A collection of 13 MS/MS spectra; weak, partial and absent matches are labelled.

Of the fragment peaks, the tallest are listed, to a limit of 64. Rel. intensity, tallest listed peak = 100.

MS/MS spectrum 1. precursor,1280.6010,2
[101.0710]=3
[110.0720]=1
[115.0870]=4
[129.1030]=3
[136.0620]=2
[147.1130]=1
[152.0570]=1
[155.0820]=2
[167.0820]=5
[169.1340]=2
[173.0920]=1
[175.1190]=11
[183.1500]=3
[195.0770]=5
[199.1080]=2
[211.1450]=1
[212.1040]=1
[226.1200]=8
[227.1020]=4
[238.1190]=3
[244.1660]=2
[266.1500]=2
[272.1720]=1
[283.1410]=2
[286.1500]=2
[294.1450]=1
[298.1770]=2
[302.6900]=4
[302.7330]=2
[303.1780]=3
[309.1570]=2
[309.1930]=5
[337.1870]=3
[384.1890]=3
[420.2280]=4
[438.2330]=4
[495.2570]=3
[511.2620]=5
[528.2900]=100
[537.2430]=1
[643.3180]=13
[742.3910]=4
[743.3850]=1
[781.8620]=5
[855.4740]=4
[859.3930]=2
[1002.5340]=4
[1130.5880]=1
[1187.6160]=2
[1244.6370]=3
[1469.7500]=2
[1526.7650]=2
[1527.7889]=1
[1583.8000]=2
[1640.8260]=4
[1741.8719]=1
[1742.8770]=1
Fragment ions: {"y1": 175.1190, "y2": 303.1780, "y4": 528.2900, "y5": 643.3180, "y6": 742.3910, "y7": 855.4740, "y8": 1002.5340, "y9": 1130.5880, "y10": 1187.6160, "y11": 1244.6370, "y13": 1469.7500, "y14": 1526.7650, "y15": 1583.8000, "y16": 1640.8260, "y17": 1741.8719, "y2-NH3": 286.1500, "y4-NH3": 511.2620, "b3-H3PO4": 238.1190, "b4-H3PO4": 337.1870, "b5-H3PO4": 438.2330, "b6-H3PO4": 495.2570, "GP internal": 155.0820, "GGP internal": 212.1040, "PQ internal": 226.1200, "GPQ internal": 283.1410, "PVT internal": 298.1770, "TGPQ internal": 384.1890, "imm(Q)": 101.0710, "y17 iso1": 1742.8770}
Possible identities:
  AS(+79.97)PVTGPQTGGGPQGGQFLVDPQQR isolated at M+1	0.80
  ASPVT(+79.97)GPQTGGGPQGGQFLVDPQQR isolated at M+1	0.15
Localization is not certain.

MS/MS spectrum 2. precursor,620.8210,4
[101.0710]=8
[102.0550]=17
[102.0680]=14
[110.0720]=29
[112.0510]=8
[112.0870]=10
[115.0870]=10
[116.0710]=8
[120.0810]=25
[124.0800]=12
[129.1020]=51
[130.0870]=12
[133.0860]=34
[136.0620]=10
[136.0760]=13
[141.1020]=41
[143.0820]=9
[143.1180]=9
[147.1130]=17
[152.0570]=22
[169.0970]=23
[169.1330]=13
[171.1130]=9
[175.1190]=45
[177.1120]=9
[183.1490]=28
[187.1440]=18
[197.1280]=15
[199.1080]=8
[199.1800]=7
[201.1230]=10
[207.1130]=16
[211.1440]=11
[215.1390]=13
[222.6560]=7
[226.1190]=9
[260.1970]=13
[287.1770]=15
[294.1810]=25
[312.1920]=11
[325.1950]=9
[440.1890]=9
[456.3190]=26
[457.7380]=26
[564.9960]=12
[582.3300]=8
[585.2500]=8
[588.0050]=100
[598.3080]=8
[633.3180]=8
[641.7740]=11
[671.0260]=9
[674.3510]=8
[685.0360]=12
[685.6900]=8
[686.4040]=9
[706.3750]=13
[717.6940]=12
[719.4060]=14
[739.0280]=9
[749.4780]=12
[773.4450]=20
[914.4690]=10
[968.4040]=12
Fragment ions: {"y1": 147.1130, "y2": 260.1970, "y4": 456.3190, "y6": 686.4040, "y7": 773.4450, "b10²⁺": 585.2500, "b11²⁺": 641.7740, "y1-H2O": 129.1020, "y1-NH3": 130.0870, "b2-H2O": 226.1190, "imm(E)": 102.0550}
Possible identities:
  KDSGKELS(+79.97)DELPITLSTEPVIK isolated at M+1	0.45
  KDS(+79.97)GKELSDELPITLSTEPVIK isolated at M+1	0.30
  KDSGKELSDELPIT(+79.97)LSTEPVIK isolated at M+1	0.15
Localization is not certain.

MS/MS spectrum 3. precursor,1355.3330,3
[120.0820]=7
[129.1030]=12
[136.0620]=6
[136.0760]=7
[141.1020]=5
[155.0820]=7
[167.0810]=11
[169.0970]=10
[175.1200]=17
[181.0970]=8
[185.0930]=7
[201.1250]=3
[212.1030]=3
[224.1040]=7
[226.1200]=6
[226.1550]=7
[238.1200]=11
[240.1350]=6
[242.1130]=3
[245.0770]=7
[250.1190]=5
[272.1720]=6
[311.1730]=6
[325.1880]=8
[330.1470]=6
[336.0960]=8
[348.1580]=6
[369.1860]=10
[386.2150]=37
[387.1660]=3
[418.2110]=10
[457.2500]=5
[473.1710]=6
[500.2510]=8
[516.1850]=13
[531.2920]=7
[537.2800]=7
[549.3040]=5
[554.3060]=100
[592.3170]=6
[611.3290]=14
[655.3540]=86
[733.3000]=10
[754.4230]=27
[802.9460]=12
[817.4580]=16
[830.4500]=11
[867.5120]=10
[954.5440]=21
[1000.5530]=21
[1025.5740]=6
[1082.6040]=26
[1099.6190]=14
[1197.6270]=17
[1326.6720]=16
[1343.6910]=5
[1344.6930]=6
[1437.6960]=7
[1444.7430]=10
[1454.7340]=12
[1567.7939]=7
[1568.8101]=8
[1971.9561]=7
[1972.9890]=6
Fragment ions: {"y1": 175.1200, "y3": 386.2150, "y4": 457.2500, "y5": 554.3060, "y6": 655.3540, "y7": 754.4230, "y8": 867.5120, "y9": 954.5440, "y10": 1025.5740, "y11": 1082.6040, "y12": 1197.6270, "y13": 1326.6720, "y14": 1454.7340, "y15": 1567.7939, "y19": 1971.9561, "b2": 226.1550, "b8": 830.4500, "b10": 1000.5530, "b11": 1099.6190, "b13": 1343.6910, "b14": 1444.7430, "y3-NH3": 369.1860, "y5-NH3": 537.2800, "y14-NH3": 1437.6960, "PA-CO internal": 141.1020, "GP internal": 155.0820, "PS-H2O internal": 167.0810, "PA internal": 169.0970, "PS internal": 185.0930, "SL internal": 201.1250, "PN internal": 212.1030, "GPS-H2O internal": 224.1040, "GPS internal": 242.1130, "ED internal": 245.0770, "PSY-H2O internal": 330.1470, "PAS(+79.97) internal": 336.0960, "PSY internal": 348.1580, "imm(Y)": 136.0760, "b13 iso1": 1344.6930, "y15 iso1": 1568.8101}
Possible identities:
  KPATMSTLGIVEDTPAS(+79.97)PTLGPSYLQEDGASLVTPAPNR isolated at M+2	0.70
  KPATMSTLGIVEDTPASPT(+79.97)LGPSYLQEDGASLVTPAPNR isolated at M+2	0.10
  KPATMSTLGIVEDTPASPTLGPS(+79.97)YLQEDGASLVTPAPNR isolated at M+2	0.10
  KPATMSTLGIVEDTPASPTLGPSY(+79.97)LQEDGASLVTPAPNR isolated at M+2	0.05
Localization is not certain.

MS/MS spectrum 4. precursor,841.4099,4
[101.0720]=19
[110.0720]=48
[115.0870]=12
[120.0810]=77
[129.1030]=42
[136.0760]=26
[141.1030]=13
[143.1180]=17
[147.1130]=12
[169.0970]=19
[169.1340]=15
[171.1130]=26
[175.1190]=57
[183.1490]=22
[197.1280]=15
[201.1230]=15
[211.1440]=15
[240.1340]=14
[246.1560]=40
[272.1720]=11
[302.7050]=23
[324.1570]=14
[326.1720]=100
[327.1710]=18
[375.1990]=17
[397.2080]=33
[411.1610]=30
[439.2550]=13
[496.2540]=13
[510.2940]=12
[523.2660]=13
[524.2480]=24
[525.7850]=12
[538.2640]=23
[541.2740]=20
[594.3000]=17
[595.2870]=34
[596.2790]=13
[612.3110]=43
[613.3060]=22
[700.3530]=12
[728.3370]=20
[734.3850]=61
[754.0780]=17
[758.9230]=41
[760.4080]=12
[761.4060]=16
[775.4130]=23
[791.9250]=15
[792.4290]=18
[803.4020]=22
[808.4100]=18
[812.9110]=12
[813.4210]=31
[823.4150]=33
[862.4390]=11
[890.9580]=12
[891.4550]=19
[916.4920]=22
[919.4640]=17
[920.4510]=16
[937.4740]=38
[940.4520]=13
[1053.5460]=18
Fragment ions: {"y1": 175.1190, "y2": 246.1560, "y3": 375.1990, "y4": 538.2640, "y6": 734.3850, "b5": 541.2740, "b6": 612.3110, "b9": 937.4740, "y7-H3PO4": 803.4020, "y8-H3PO4": 916.4920, "y9-H3PO4": 1053.5460, "y14-H3PO4²⁺": 812.9110, "y15-H3PO4²⁺": 862.4390, "y16-H3PO4²⁺": 890.9580, "b4-NH3": 411.1610, "b5-H2O": 523.2660, "b5-NH3": 524.2480, "b6-H2O": 594.3000, "b6-NH3": 595.2870, "b9-H2O": 919.4640, "b9-NH3": 920.4510, "a1": 101.0720, "AP-CO internal": 141.1030, "GI-CO internal": 143.1180, "AP internal": 169.0970, "PV-CO internal": 169.1340, "GI internal": 171.1130, "PL-CO internal": 183.1490, "PV internal": 197.1280, "PL internal": 211.1440, "PLD internal": 326.1720, "APLD internal": 397.2080, "PLDL internal": 439.2550, "PLDLA internal": 510.2940, "imm(H)": 110.0720, "imm(F)": 120.0810, "imm(Y)": 136.0760, "y16-H3PO4²⁺ iso1": 891.4550}
Possible identities:
  QQNGIAPLDLAAGSFGVSQDLQHLS(+79.97)PVYEAR isolated at M+1	0.90
PTMs: phosphorylation on S25
Explained intensity: 68%
Order taken from the database: Q1-I5, P7-D9, L10-S25, P26-V27

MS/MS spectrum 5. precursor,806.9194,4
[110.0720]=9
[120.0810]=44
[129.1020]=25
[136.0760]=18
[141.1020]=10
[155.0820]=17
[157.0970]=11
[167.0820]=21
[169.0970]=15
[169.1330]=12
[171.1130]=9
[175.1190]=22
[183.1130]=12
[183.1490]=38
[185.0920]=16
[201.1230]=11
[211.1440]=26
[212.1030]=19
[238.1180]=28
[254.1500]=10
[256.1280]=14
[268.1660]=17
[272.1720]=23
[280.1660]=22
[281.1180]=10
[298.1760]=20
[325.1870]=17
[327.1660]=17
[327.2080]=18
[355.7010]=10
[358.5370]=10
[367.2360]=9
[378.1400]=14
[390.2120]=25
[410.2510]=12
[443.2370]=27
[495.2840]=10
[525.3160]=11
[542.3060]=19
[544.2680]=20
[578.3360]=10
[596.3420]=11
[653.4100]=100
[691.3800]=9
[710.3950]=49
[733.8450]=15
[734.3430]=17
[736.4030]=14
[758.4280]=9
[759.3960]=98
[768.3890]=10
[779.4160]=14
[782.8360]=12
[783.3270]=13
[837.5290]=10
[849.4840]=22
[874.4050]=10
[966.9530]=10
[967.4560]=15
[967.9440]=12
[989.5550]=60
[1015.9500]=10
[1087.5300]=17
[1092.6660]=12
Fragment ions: {"y1": 175.1190, "y2": 272.1720, "y4": 443.2370, "y5": 542.3060, "y7": 710.3950, "y7²⁺": 355.7010, "y10": 1087.5300, "y10²⁺": 544.2680, "b2": 171.1130, "b6": 596.3420, "y8-H3PO4": 779.4160, "y8-H3PO4²⁺": 390.2120, "y10-H3PO4": 989.5550, "y10-H3PO4²⁺": 495.2840, "b3-H2O": 254.1500, "b6-H2O": 578.3360, "b8-H2O": 736.4030, "b9-H2O": 849.4840, "PGI internal": 268.1660, "PNI internal": 325.1870, "PGIV internal": 367.2360, "PLS(+79.97) internal": 378.1400}
Possible identities:
  VATPNISALPLS(+79.97)PGSPGIVTAIPLS(+79.97)PAVGNPR isolated at M+1	0.25
  VATPNIS(+79.97)ALPLSPGSPGIVTAIPLS(+79.97)PAVGNPR isolated at M+1	0.20
  VATPNISALPLSPGS(+79.97)PGIVTAIPLS(+79.97)PAVGNPR isolated at M+1	0.20
  VAT(+79.97)PNISALPLSPGSPGIVTAIPLS(+79.97)PAVGNPR isolated at M+1	0.15
Localization is not certain.

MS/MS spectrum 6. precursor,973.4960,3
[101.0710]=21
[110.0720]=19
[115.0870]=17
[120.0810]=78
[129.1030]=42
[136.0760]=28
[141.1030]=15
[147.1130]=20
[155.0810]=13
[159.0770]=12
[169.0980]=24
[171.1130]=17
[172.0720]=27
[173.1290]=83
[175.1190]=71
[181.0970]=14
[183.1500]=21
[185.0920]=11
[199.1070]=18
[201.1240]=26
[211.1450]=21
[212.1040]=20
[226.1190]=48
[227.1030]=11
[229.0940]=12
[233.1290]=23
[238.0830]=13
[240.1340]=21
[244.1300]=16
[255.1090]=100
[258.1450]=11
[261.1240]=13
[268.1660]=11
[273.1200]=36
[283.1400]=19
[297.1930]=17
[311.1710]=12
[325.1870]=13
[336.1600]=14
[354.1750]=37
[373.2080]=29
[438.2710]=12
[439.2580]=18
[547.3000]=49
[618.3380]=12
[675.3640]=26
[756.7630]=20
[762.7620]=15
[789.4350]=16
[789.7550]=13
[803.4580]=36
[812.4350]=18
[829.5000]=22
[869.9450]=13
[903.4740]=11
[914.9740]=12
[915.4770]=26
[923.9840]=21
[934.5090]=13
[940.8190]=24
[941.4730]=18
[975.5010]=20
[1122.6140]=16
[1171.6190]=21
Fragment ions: {"y1": 175.1190, "y4": 547.3000, "y5": 618.3380, "y6": 675.3640, "y7": 803.4580, "y9": 975.5010, "y11": 1171.6190, "b2": 172.0720, "b3": 273.1200, "y16-H3PO4²⁺": 812.4350, "y17-H3PO4²⁺": 869.9450, "b3-H2O": 255.1090, "b4-H2O": 354.1750, "GGP internal": 212.1040, "GAP internal": 226.1190, "GTV-H2O internal": 240.1340, "GTV internal": 258.1450, "GPL internal": 268.1660, "LGGP internal": 325.1870, "PLLD internal": 439.2580, "imm(Q)": 101.0710, "imm(F)": 120.0810}
Possible identities:
  NGTVGTLGGPLLDLGNVS(+79.97)PVGDKGAPQFR isolated at M+2	0.90
PTMs: phosphorylation on S18
Explained intensity: 46%
Order taken from the database: N1-G2, V4-S18, P19-V20, G21-D22, P26-F28

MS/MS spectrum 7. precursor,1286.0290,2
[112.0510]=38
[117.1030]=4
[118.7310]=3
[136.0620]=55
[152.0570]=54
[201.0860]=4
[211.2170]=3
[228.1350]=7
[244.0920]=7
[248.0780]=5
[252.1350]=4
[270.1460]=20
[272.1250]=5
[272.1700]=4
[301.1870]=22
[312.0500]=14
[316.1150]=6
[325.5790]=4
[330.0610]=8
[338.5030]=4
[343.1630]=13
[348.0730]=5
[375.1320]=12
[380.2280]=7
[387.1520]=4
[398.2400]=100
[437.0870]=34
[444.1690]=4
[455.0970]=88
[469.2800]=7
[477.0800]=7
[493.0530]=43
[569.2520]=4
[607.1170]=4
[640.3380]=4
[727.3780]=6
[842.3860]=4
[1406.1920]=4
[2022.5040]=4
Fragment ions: {"y3": 301.1870, "y4": 398.2400, "y5": 469.2800, "y7": 640.3380, "y8": 727.3780, "y9": 842.3860, "b2": 228.1350, "b3": 343.1630, "y4-H2O": 380.2280, "PPG internal": 252.1350, "AEA internal": 272.1250, "DAE internal": 316.1150, "DAEA internal": 387.1520}
Possible identities:
  VQDAEATETVSDADDT(+79.97)DSGNAPPGK isolated at M+1	0.50
  VQDAEATETVS(+79.97)DADDTDSGNAPPGK isolated at M+1	0.20
  VQDAEATET(+79.97)VSDADDTDSGNAPPGK isolated at M+1	0.05
  VQDAEATETVSDADDTDS(+79.97)GNAPPGK isolated at M+1	0.05
Localization is not certain.

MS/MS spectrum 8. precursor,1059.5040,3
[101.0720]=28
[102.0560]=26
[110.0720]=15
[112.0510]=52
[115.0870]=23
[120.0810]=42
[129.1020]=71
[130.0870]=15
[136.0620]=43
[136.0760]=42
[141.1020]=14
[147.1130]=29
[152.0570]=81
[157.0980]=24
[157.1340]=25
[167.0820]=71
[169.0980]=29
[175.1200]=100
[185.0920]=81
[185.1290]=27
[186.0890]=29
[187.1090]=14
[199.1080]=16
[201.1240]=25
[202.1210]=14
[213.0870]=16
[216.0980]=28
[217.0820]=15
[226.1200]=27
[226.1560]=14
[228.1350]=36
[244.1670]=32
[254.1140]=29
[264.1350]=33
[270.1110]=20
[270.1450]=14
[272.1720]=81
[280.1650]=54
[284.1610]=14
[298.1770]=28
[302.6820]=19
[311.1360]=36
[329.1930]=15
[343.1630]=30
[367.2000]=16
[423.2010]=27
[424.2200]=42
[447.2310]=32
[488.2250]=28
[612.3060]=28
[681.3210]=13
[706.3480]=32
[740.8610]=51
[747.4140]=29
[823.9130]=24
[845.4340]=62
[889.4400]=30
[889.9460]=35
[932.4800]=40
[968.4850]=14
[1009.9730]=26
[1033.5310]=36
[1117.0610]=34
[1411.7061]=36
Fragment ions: {"y1": 175.1200, "y4": 447.2310, "y8": 845.4340, "y9": 932.4800, "y10": 1033.5310, "y14": 1411.7061, "y14²⁺": 706.3480, "y15-H3PO4²⁺": 740.8610, "y18-H3PO4²⁺": 889.4400, "b4-H2O": 311.1360, "b5-H2O": 424.2200, "b7-H2O": 612.3060, "b24-H3PO4²⁺": 1117.0610, "PSL-H2O internal": 280.1650, "PSL internal": 298.1770, "PSSA internal": 343.1630, "HTSP internal": 423.2010, "imm(Q)": 101.0720, "imm(H)": 110.0720, "y18-H3PO4²⁺ iso1": 889.9460}
Possible identities:
  GSPSLSTSQPSSAISPLS(+79.97)PSGHTSPSTLSANR isolated at M+1	0.85
PTMs: phosphorylation on S18
Explained intensity: 37%
Order taken from the database: G1-S18, P19-H22, P25-L28, S29-N31

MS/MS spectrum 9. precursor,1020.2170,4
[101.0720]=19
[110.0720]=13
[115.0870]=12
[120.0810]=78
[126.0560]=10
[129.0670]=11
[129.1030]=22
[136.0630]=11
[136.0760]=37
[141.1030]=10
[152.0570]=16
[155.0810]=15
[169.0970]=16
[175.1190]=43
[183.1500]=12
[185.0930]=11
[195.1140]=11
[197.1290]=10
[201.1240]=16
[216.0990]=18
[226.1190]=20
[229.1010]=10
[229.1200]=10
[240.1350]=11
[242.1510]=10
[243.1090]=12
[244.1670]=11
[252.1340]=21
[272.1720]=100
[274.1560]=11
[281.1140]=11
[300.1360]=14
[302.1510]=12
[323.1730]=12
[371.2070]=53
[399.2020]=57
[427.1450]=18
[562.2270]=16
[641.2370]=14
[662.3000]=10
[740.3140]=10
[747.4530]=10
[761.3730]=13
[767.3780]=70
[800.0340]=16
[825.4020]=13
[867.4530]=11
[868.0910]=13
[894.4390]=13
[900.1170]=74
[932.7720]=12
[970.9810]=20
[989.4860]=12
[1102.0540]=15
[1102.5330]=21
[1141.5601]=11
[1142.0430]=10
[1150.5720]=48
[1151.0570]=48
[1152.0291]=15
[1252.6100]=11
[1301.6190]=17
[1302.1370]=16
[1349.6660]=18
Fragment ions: {"y1": 175.1190, "y4²⁺": 274.1560, "y22³⁺": 800.0340, "y24²⁺": 1301.6190, "y26³⁺": 932.7720, "b2": 129.0670, "b3": 216.0990, "b7": 662.3000, "y16-H3PO4²⁺": 825.4020, "y19-H3PO4²⁺": 989.4860, "y21-H3PO4²⁺": 1102.0540, "y21-H2O²⁺": 1142.0430, "y22-H3PO4²⁺": 1150.5720, "y24-H3PO4²⁺": 1252.6100, "y26-H3PO4²⁺": 1349.6660, "a2": 101.0720, "AGP internal": 226.1190, "PPG internal": 252.1340, "PGF internal": 302.1510, "PPQ internal": 323.1730, "PPGF internal": 399.2020, "imm(H)": 110.0720, "imm(F)": 120.0810, "imm(Y)": 136.0760}
Possible identities:
  GASPMAFDYNQVPPGFPPQSQIEGAQGTQS(+79.97)AGPHERSR isolated at M+1	0.35
  GASPMAFDYNQVPPGFPPQS(+79.97)QIEGAQGTQSAGPHERSR isolated at M+1	0.25
  GASPMAFDYNQVPPGFPPQSQIEGAQGT(+79.97)QSAGPHERSR isolated at M+1	0.15
  GASPMAFDYNQVPPGFPPQSQIEGAQGTQSAGPHERS(+79.97)R isolated at M+1	0.15
Localization is not certain.

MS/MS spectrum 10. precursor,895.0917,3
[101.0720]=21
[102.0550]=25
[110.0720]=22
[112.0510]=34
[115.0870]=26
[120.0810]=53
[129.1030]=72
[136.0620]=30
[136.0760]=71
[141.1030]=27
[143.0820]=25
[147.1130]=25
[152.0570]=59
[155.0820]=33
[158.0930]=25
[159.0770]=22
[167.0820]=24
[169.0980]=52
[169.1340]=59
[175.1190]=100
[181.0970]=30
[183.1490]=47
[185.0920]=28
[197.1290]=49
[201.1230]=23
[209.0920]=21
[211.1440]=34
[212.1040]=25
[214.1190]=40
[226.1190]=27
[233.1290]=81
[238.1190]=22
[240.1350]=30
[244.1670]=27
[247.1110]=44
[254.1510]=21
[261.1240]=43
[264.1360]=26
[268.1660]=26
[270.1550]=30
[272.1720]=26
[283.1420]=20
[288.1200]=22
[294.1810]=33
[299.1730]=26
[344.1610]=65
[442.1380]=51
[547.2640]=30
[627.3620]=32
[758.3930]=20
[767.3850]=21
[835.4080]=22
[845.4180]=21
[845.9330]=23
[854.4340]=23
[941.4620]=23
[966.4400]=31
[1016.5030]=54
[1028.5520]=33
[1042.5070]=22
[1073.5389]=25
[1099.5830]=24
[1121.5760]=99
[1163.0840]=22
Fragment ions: {"y1": 175.1190, "y7": 767.3850, "y8": 854.4340, "y9": 941.4620, "y10": 1042.5070, "y20²⁺": 1016.5030, "y22²⁺": 1121.5760, "b2": 261.1240, "b3": 442.1380, "y1-NH3": 158.0930, "y23-H3PO4²⁺": 1163.0840, "b3-H3PO4": 344.1610, "a2": 233.1290, "imm(F)": 120.0810, "imm(Y)": 136.0760}
Possible identities:
  PYT(+79.97)PITTGRPSFGSVTSSSTTTTTR	0.90
PTMs: phosphorylation on T3
Explained intensity: 33%
Order taken from the database: P1-Y2, P4-I5, T6-V15, S19-T24

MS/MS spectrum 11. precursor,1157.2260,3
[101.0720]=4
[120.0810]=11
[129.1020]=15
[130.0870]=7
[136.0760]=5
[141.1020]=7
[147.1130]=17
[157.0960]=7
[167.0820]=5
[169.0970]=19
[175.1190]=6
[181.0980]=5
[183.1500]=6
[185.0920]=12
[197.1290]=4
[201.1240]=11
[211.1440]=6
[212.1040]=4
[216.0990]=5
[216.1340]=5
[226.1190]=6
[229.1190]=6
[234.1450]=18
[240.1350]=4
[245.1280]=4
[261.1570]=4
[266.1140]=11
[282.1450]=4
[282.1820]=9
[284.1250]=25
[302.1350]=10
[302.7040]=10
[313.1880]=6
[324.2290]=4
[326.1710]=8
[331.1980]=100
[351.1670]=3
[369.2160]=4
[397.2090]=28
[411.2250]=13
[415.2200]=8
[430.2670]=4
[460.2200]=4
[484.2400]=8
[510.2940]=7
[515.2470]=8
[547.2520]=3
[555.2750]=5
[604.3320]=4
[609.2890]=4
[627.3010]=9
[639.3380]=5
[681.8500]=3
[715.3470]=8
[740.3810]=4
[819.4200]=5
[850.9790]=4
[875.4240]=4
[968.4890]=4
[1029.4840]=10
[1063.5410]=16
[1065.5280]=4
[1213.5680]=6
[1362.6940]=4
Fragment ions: {"y1": 147.1130, "y2": 234.1450, "y3": 331.1980, "y4": 430.2670, "y6": 604.3320, "y8": 819.4200, "y10": 1063.5410, "y13": 1362.6940, "y13²⁺": 681.8500, "b2": 229.1190, "b3": 326.1710, "b4": 397.2090, "b5": 510.2940, "b6": 639.3380, "b7": 740.3810, "b9": 968.4890, "y1-H2O": 129.1020, "y1-NH3": 130.0870, "y2-H2O": 216.1340, "y3-H2O": 313.1880, "y3-H2O²⁺": 157.0960, "y24-H2O²⁺": 1213.5680, "a2": 201.1240, "a4": 369.2160, "PA-CO internal": 141.1020, "PS-H2O internal": 167.0820, "PA internal": 169.0970, "LP-CO internal": 183.1500, "PS internal": 185.0920, "VP internal": 197.1290, "LP internal": 211.1440, "SQ internal": 216.0990, "PF internal": 245.1280, "LPA internal": 282.1820, "PALE internal": 411.2250, "ALET internal": 415.2200, "PFSQ internal": 460.2200, "PFSQS internal": 547.2520, "PALETD internal": 627.3010, "imm(Q)": 101.0720, "imm(F)": 120.0810}
Possible identities:
  DLPALETDLGSGAIDSSALIS(+79.97)PTTPFSQSSVPSK isolated at M+1	0.70
  DLPALETDLGS(+79.97)GAIDSSALISPTTPFSQSSVPSK isolated at M+1	0.05
  DLPALETDLGSGAIDS(+79.97)SALISPTTPFSQSSVPSK isolated at M+1	0.05
  DLPALETDLGSGAIDSS(+79.97)ALISPTTPFSQSSVPSK isolated at M+1	0.05
Localization is not certain.

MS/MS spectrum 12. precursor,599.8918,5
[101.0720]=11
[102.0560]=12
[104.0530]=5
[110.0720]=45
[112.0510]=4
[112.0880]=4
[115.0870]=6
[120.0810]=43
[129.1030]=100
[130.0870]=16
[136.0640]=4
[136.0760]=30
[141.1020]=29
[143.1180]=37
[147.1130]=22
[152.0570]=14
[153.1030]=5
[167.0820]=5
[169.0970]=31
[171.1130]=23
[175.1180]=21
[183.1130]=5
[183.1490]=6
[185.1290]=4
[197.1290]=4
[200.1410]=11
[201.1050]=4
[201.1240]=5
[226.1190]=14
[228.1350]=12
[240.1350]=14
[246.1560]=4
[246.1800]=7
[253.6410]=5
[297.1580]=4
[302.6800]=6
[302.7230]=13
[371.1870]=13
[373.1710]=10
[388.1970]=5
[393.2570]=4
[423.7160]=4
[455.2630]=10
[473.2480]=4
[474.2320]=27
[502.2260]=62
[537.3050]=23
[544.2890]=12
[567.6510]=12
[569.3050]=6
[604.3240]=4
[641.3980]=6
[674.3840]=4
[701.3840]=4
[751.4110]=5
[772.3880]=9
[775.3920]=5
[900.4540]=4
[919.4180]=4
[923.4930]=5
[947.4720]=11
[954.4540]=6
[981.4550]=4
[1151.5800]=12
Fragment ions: {"y1": 147.1130, "y2": 246.1800, "y3²⁺": 197.1290, "y5": 537.3050, "y9": 923.4930, "y11": 1151.5800, "b2": 171.1130, "y1-H2O": 129.1030, "y1-NH3": 130.0870, "b2-H2O": 153.1030, "a2": 143.1180, "APA internal": 240.1350, "PAAG internal": 297.1580, "imm(Q)": 101.0720, "imm(M)": 104.0530, "imm(H)": 110.0720, "imm(F)": 120.0810, "imm(Y)": 136.0760}
Possible identities:
  VAPAAGAS(+79.97)PSAKPQYTQHPMSDAIGSFVK isolated at M+2	0.45
  VAPAAGASPSAKPQY(+79.97)TQHPMSDAIGSFVK isolated at M+2	0.25
  VAPAAGASPSAKPQYT(+79.97)QHPMSDAIGSFVK isolated at M+2	0.10
  VAPAAGASPS(+79.97)AKPQYTQHPMSDAIGSFVK isolated at M+2	0.05
Localization is not certain.

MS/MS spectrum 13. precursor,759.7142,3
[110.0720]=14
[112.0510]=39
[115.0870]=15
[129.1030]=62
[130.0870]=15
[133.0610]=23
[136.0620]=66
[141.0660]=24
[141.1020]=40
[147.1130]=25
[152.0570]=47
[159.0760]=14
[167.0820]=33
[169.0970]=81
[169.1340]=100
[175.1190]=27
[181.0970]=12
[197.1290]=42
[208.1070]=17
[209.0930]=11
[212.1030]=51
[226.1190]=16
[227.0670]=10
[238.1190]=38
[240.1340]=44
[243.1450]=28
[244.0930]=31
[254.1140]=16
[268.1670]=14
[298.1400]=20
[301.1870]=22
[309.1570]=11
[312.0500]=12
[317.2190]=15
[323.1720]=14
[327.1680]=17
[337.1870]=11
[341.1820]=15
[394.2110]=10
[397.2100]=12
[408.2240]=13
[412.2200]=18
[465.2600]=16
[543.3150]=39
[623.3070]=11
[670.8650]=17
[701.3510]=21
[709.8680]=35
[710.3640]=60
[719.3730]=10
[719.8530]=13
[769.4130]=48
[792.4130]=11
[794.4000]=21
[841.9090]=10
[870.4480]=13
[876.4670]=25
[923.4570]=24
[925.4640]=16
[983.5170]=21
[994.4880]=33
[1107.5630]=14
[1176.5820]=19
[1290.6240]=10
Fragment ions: {"y1": 147.1130, "y3": 317.2190, "y5": 543.3150, "y7": 769.4130, "y8": 870.4480, "y13²⁺": 719.8530, "y18²⁺": 925.4640, "b2": 159.0760, "b4": 327.1680, "y1-H2O": 129.1030, "y1-NH3": 130.0870, "y13-H3PO4²⁺": 670.8650, "y16-H3PO4²⁺": 792.4130, "y18-H3PO4²⁺": 876.4670, "b2-H2O": 141.0660, "b3-H2O": 212.1030, "b4-H2O": 309.1570, "b5-H2O": 408.2240, "PAA internal": 240.1340, "APV internal": 268.1670, "PEA internal": 298.1400, "KAT internal": 301.1870, "PAAT internal": 341.1820, "PEAV internal": 397.2100, "PAATA internal": 412.2200, "PEPEAV internal": 623.3070}
Possible identities:
  ASAPVPAATATTS(+79.97)KATPEPEAVK isolated at M+2	0.25
  ASAPVPAATATTSKAT(+79.97)PEPEAVK isolated at M+2	0.25
  ASAPVPAATAT(+79.97)TSKATPEPEAVK isolated at M+2	0.20
  ASAPVPAATATT(+79.97)SKATPEPEAVK isolated at M+2	0.15
Localization is not certain.

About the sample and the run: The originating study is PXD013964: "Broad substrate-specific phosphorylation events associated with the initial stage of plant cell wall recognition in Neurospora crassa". Organism of origin: Neurospora crassa. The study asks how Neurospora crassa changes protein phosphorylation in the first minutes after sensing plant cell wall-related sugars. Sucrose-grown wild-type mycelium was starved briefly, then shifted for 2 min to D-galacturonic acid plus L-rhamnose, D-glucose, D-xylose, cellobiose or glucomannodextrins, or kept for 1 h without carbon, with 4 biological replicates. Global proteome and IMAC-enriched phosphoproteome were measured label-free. enzyme=trypsin. The measurements were made on Q Exactive.